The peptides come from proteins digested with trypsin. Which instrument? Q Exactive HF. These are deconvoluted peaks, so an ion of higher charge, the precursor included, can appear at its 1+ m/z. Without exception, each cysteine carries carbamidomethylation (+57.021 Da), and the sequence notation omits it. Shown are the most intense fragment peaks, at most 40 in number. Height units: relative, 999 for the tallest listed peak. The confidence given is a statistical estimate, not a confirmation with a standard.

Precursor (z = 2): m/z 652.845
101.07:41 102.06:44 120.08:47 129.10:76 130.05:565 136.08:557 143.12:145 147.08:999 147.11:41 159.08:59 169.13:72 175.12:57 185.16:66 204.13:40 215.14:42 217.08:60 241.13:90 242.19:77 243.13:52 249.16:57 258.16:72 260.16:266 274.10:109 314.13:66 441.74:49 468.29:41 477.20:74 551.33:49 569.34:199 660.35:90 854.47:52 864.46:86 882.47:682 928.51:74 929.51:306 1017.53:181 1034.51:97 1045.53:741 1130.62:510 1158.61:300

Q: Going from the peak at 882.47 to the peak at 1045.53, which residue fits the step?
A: That is a gap of 163.06, so it matches tyrosine (Y) (residue mass 163.06).

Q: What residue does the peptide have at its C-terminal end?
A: Residue: glutamine (Q).

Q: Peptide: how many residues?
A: Length: 11 residues.

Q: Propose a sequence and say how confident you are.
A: TRPLTPSEYIQ, high, 99%

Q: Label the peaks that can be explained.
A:
101.07: imm Q
102.06: imm E
130.05: y1-NH3
136.08: imm Y
147.08: y1
215.14: internal LT
217.08: internal SE
241.13: b2-NH3
243.13: y2-NH3
258.16: b2
260.16: y2
314.13: internal PSE
441.74: b8^2
468.29: b4
477.20: internal PSEY
551.33: b5-H2O
569.34: b5
854.47: a8
864.46: b8-H2O
882.47: b8
1017.53: a9
1045.53: b9
1130.62: a10
1158.61: b10

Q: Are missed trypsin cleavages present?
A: None were missed.

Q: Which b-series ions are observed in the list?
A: b2, b4, b5, b8, b9 and b10.

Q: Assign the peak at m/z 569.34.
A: At m/z 569.34 the ion is b5, which denotes the first 5 residues (TRPLT), charge 1+.

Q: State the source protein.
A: ATP-dependent RNA helicase DOB1 (BJF96_g3877, A0AA44WN79), residues 551 to 561; the same sequence is also encoded elsewhere (other genes: 1).